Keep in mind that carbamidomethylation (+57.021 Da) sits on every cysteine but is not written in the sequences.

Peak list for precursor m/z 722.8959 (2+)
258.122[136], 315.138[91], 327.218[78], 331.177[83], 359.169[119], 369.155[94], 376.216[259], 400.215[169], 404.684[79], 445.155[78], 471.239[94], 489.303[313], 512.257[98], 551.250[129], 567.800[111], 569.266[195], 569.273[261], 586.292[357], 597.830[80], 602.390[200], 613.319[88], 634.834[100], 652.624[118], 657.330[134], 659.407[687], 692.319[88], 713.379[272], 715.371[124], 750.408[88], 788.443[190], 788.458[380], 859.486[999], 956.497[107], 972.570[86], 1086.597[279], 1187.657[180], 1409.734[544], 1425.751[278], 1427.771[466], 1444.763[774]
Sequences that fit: {"WATNLAQ[Deamidated]GLITQK": "99%"}
Modified residues: deamidation on Q7
Formula: C65H105N17O20
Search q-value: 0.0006
Protein: TonB-dependent outer membrane receptor (CCNA_01155, A0A0H3C8S1)
Location: 681-693
Organism: Caulobacter vibrioides
Observed mass: 1443.777 Da
Order not fixed by the main ion series: W1-A2, T11-K13
Identified fragments: 258.122 -> b2; 331.177 -> a3; 359.169 -> b3; 376.216 -> y3; 400.215 -> int(ATNL); 489.303 -> y4; 569.273 -> b5-NH3; 586.292 -> b5; 602.390 -> y5; 657.330 -> b6; 659.407 -> y6; 788.458 -> y7; 859.486 -> y8; 956.497 -> b9; 972.570 -> y9; 1086.597 -> y10; 1187.657 -> y11

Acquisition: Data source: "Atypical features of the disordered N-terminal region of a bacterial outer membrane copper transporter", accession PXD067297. Organism(s): Caulobacter vibrioides NA1000. Conditions of this sample: strain: NA1000; medium: PYE. The proteins had been digested by trypsin. Note that the instrument was timsTOF Pro.